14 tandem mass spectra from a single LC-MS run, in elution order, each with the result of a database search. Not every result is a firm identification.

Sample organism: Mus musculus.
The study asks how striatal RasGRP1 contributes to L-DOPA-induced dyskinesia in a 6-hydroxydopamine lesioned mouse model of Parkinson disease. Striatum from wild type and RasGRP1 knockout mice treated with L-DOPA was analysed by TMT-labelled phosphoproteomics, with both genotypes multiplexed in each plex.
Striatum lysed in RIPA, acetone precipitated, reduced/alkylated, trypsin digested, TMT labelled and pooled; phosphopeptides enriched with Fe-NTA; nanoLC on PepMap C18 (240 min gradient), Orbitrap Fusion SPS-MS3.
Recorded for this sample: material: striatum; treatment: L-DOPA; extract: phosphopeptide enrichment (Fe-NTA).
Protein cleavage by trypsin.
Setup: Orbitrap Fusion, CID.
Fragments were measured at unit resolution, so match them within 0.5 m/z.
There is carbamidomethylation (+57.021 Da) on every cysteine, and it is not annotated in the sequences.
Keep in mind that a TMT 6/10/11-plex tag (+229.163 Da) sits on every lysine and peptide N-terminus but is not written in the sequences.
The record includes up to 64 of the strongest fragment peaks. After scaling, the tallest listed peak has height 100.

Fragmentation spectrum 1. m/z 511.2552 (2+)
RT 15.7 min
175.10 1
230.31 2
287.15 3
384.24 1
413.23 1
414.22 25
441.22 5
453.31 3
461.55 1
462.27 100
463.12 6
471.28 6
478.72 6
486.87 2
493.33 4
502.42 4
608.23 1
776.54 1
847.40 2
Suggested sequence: GPGS[+79.9663]PAAR (secure)
PTMs: phosphorylation on S4
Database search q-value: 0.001
Species: Mus musculus
Neutral mass: 1020.496 Da
Assignments: y1 (175.10); y4 (414.22); b1 (287.15); b2 (384.24); b3 (441.22); b4 (608.23); b7 (847.40); a3 (413.23); p-98^2 (462.27); p-18^2 (502.42)

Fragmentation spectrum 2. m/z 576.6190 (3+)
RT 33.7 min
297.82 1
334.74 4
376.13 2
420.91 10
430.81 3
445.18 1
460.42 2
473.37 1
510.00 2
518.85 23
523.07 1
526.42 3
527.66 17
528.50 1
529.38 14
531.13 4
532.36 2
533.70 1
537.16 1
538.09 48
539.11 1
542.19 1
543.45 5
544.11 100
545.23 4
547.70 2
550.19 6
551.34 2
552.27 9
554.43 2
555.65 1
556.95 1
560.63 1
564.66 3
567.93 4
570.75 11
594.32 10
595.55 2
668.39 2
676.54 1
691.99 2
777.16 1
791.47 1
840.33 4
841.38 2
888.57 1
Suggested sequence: HGTS[+79.9663]PVGDHGSLVR (favoured); alternatively HGT[+79.9663]SPVGDHGSLVR (outside chance)
The peaks do not settle the modification site.
Neutral mass: 1726.835 Da
Assignments (top candidate): y5 (531.13); y6^2 (334.74); y8 (840.33); y8^2 (420.91); y10^2 (518.85); b4-98 (594.32); b9-98^2 (550.19); p-98^3 (544.11); p-18^3 (570.75); y8 isotope (841.38)

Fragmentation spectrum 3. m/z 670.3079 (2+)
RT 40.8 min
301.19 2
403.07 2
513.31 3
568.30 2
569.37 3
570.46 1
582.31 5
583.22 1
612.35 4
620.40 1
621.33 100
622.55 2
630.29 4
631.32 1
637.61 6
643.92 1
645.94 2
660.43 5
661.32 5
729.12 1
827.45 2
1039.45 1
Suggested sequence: APDS[+79.9663]GAEVER (probable)
PTMs: phosphorylation on S4
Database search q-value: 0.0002
Species: Mus musculus
Neutral mass: 1338.601 Da
Assignments: y6 (660.43); b1 (301.19); b3 (513.31); b4-98 (582.31); p-98^2 (621.33); b4-98 isotope (583.22)

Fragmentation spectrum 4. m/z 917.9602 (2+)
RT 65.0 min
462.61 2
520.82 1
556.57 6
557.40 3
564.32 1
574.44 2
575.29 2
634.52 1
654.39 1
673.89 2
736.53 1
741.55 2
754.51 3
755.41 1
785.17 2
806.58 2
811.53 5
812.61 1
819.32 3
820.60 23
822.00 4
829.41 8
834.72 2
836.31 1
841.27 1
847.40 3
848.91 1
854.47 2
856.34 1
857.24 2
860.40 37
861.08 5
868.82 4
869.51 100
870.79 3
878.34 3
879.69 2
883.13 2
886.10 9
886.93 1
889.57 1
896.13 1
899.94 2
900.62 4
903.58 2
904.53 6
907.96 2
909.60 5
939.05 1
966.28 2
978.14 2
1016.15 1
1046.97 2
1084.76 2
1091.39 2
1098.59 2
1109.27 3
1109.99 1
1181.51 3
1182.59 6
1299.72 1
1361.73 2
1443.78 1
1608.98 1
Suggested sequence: RST[+79.9663]PT[+79.9663]PELTSK (uncertain); alternatively RS[+79.9663]TPT[+79.9663]PELTSK (outside chance)
The peaks do not settle the modification site.
Species: Mus musculus
Neutral mass: 1833.906 Da
Assignments (top candidate): y8 (1181.51); b3-98 (556.57); b10-98 (1361.73); a5 (904.53)

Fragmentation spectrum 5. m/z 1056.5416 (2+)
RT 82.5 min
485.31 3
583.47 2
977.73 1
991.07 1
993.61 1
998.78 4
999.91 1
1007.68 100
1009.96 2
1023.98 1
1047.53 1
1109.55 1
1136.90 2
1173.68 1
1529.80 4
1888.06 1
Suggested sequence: AKEEQELQDIQS[+79.9663]R (uncertain)
Neutral mass: 2111.069 Da
Assignments: b6 (1173.68); b9 (1529.80); y4-98 (485.31); p-98^2 (1007.68)

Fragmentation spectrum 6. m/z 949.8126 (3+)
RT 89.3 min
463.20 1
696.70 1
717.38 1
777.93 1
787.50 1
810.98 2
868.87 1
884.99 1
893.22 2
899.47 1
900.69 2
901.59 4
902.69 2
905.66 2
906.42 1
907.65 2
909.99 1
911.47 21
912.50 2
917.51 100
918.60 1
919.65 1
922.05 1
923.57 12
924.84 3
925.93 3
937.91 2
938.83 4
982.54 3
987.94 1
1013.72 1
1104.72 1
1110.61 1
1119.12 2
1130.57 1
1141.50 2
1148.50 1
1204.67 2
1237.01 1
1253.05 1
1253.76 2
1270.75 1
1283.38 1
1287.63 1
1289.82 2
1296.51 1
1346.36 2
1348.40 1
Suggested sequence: QSNASS[+79.9663]DVEVEEKETNVSK (favoured); alternatively QSNAS[+79.9663]SDVEVEEKETNVSK (outside chance); alternatively QS[+79.9663]NASSDVEVEEKETNVSK (outside chance)
The peaks do not settle the modification site.
Species: Mus musculus
Neutral mass: 2846.416 Da
Assignments (top candidate): y12^2 (924.84); b7-98 (901.59); p-98^3 (917.51); b7-98 isotope (902.69)

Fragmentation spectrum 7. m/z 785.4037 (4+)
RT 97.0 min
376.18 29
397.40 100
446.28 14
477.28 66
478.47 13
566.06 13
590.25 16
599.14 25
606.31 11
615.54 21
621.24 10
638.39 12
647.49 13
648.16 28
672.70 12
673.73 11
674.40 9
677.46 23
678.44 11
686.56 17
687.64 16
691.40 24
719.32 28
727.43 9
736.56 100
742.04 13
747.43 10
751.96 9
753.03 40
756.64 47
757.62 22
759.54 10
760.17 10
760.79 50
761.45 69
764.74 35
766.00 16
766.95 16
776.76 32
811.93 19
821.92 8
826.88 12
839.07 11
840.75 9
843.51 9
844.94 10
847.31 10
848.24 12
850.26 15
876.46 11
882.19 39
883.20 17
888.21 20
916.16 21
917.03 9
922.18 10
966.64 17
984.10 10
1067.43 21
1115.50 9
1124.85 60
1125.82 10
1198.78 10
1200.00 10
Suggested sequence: KHS[+79.9663]PGEITGPGGHFMTSDSSLTK (probable); alternatively KHSPGEIT[+79.9663]GPGGHFMTSDSSLTK (outside chance)
The peaks do not settle the modification site.
PTMs: phosphorylation on S3
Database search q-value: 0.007
Species: Mus musculus
Neutral mass: 3137.586 Da
Assignments (top candidate): y1 (376.18); y2 (477.28); y3 (590.25); y4 (677.46); y5 (764.74); y7 (966.64); y8 (1067.43); y9 (1198.78); y11^2 (742.04); y14^2 (847.31); y20^2 (1124.85); y5-17 (747.43); b3-98^2 (397.40); b9-98^2 (674.40); b3^2 or b4-98^2 (446.28); b14-98^2 or b22^3 (922.18); p-98^4 (760.79); y2 isotope (478.47); y4 isotope (678.44)

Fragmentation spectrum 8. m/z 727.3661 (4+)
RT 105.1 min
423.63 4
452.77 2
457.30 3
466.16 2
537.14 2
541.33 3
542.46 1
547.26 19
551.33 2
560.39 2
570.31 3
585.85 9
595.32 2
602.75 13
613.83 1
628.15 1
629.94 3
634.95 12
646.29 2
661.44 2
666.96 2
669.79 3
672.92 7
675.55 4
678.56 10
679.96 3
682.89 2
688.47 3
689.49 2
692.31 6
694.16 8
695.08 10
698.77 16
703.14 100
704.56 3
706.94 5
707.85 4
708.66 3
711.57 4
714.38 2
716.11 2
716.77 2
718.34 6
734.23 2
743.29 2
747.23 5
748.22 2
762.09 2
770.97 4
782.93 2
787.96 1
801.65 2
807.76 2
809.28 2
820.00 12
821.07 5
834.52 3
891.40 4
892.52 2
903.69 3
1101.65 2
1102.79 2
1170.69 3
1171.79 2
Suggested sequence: TESVTSGPLS[+79.9663]PEGS[+79.9663]PSKSPSK (uncertain); alternatively TESVTSGPLS[+79.9663]PEGSPSKS[+79.9663]PSK (outside chance); alternatively TESVTSGPLSPEGS[+79.9663]PSKS[+79.9663]PSK (outside chance); alternatively TESVTSGPLSPEGS[+79.9663]PS[+79.9663]KSPSK (outside chance)
The peaks do not settle the modification site.
Species: Mus musculus
Neutral mass: 2905.435 Da
Assignments (top candidate): y8^2 (678.56); y11^2 (820.00); y12^3 (602.75); b3 (547.26); b4 (646.29); b5 (747.23); b6 (834.52); b7 (891.40); b9 (1101.65); b10^2 (634.95); y11-98^2 (770.97); b10-98^2 (585.85); b12-98^2 (698.77); p-98^4 (703.14); b5 isotope (748.22); b7 isotope (892.52); b9 isotope (1102.79)

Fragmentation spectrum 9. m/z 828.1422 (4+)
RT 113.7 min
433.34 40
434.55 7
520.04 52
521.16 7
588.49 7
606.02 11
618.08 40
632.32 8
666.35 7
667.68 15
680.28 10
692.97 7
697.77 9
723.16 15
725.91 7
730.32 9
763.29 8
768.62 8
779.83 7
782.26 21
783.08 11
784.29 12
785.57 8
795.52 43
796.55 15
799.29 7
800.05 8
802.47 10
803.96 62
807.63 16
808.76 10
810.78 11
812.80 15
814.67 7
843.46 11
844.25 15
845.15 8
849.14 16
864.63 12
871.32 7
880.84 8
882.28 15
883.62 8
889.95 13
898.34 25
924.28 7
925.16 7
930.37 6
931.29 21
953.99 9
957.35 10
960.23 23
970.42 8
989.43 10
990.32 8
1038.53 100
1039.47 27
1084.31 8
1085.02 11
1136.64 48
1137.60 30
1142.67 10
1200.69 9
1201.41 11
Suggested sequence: TEGDSPAAALS[+79.9663]PQM[+15.9949]HQEPVQQDFSGK (uncertain); alternatively TEGDS[+79.9663]PAAALSPQM[+15.9949]HQEPVQQDFSGK (uncertain)
The peaks do not settle the modification site.
Species: Mus musculus
Neutral mass: 3308.540 Da
Assignments (top candidate): y2 (433.34); y5 (782.26); y7 (1038.53); y9^2 (618.08); y21^3 (864.63); b4 (632.32); b10 (1142.67); b19^2 (1136.64); b20^2 (1200.69); b17-98^2 (989.43); a8 (930.37); y7^2 or y3 (520.04); p-98^4 (803.96); y5 isotope (783.08); y7 isotope (1039.47)

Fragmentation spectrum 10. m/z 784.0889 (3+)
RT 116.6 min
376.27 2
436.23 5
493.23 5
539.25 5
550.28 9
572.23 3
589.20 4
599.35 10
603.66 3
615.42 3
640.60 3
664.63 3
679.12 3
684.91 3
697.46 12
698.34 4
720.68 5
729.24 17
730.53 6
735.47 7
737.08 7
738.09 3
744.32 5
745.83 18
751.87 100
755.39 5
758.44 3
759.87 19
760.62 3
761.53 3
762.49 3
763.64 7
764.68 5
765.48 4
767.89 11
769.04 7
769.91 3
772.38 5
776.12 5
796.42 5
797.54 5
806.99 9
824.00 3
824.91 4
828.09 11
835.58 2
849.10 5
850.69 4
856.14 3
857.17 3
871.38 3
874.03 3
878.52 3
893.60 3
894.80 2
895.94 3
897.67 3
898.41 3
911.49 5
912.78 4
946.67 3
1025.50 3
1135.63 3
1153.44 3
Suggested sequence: KSQS[+79.9663]IDEIDVGTYK (favoured); alternatively KS[+79.9663]QSIDEIDVGTYK (outside chance)
The peaks do not settle the modification site.
Species: Mus musculus
Neutral mass: 2349.245 Da
Assignments (top candidate): y1 (376.27); y2 (539.25); y4 (697.46); y5 (796.42); y6 (911.49); b6^2 (599.35); b4-98^2 (436.23); b6-98^2 (550.28); b9-98^2 (729.24); b11-98^2 (806.99); p-98^3 (751.87); y4 isotope (698.34)

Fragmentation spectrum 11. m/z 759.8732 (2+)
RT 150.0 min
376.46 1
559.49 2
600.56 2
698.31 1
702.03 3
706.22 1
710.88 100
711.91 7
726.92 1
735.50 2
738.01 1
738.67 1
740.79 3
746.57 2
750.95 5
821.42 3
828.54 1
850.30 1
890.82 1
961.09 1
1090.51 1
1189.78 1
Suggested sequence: TIDFDS[+79.9663]LSVGR (favoured); alternatively TIDFDSLS[+79.9663]VGR (outside chance)
The peaks do not settle the modification site.
Species: Mus musculus
Neutral mass: 1517.732 Da
Assignments (top candidate): b5 (821.42); p-98^2 (710.88); p-18^2 (750.95)

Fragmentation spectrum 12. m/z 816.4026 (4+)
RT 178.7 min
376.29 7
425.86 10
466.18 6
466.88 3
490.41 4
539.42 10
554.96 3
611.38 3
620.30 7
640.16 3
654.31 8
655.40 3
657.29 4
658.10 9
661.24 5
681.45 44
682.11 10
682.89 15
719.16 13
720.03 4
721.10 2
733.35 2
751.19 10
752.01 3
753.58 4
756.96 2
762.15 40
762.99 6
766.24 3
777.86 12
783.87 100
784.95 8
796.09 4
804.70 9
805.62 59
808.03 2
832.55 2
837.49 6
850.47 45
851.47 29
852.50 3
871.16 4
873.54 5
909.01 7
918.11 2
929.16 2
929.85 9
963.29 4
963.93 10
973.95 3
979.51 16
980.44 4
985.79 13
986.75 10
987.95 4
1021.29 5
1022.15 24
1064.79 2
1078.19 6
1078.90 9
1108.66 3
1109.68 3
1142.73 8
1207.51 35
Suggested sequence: EHSNEHVT[+79.9663]ESVADLLALEEPVDYK (uncertain); alternatively EHSNEHVTES[+79.9663]VADLLALEEPVDYK (outside chance); alternatively EHS[+79.9663]NEHVTESVADLLALEEPVDYK (outside chance)
The peaks do not settle the modification site.
Species: Mus musculus
Neutral mass: 3261.581 Da
Assignments (top candidate): y1 (376.29); y2 (539.42); y3 (654.31); y5 (850.47); y5^2 (425.86); y6 (979.51); y7 (1108.66); y8^2 (611.38); b14^2 (929.85); b15^2 (985.79); b17^2 (1078.19); b17^3 (719.16); b18^3 (762.15); b19^2 (1207.51); y5-18 (832.55); b10-98^2 or b16^3 (681.45); y3 isotope (655.40); y5 isotope (851.47); y6 isotope (980.44)

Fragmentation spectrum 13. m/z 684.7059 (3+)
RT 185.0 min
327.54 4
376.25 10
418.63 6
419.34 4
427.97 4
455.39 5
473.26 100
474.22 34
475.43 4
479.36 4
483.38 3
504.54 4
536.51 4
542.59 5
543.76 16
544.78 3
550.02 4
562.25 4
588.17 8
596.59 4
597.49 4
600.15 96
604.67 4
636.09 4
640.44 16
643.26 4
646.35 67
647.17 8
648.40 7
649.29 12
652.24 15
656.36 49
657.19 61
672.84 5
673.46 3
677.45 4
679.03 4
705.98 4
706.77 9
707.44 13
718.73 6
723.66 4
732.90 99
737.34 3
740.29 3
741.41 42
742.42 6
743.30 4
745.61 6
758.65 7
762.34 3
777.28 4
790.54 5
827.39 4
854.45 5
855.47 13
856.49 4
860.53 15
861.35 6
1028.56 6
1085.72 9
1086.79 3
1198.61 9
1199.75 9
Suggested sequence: SLDSLDPAGLLTS[+79.9663]PK (secure)
PTMs: phosphorylation on S13
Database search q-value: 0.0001
Species: Mus musculus
Neutral mass: 2051.096 Da
Assignments: y1 (376.25); y2 (473.26); y3 (640.44); y4 (741.41); y5 (854.45); b6 (860.53); b7^2 (479.36); b8 (1028.56); b9 (1085.72); b9^2 (543.76); b10 (1198.61); b10^2 (600.15); b11^2 (656.36); b12^2 (706.77); y2-18 (455.39); y9-18^2 (588.17); p-98^3 (652.24); y2 isotope (474.22); y4 isotope (742.42); b6 isotope (861.35); b9 isotope (1086.79); b10 isotope (1199.75)

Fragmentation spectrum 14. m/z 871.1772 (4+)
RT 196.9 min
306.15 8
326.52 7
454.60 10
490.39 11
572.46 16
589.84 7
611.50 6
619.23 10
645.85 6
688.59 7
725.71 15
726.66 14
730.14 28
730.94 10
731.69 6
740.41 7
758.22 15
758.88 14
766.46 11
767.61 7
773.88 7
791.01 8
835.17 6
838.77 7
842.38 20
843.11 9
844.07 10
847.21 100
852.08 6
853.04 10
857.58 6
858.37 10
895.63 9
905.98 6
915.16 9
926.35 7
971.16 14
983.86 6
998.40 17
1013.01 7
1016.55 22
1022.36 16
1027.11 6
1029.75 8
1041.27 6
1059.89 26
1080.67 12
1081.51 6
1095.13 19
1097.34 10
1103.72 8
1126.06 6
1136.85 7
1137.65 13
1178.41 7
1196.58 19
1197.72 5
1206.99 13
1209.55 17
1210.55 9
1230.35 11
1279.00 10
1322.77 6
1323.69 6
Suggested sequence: SPGTPAGEGSGS[+79.9663]PPKWQIGEQEFEALMR (favoured); alternatively SPGTPAGEGS[+79.9663]GSPPKWQIGEQEFEALMR (outside chance)
The peaks do not settle the modification site.
Species: Mus musculus
Neutral mass: 3480.680 Da
Assignments (top candidate): y2 (306.15); y4 (490.39); y5 (619.23); y6 (766.46); y7 (895.63); y10 (1209.55); y16^3 (730.14); y17^2 (1178.41); y18^2 (1206.99); y20^2 (1279.00); y20^3 (853.04); y24^3 (971.16); b4 (572.46); b6 (740.41); b8 (926.35); b16^2 (1016.55); b17^2 (1080.67); b20^2 (1230.35); b12-98 (1196.58); y6 isotope (767.61); b12-98 isotope (1197.72); y10 isotope (1210.55)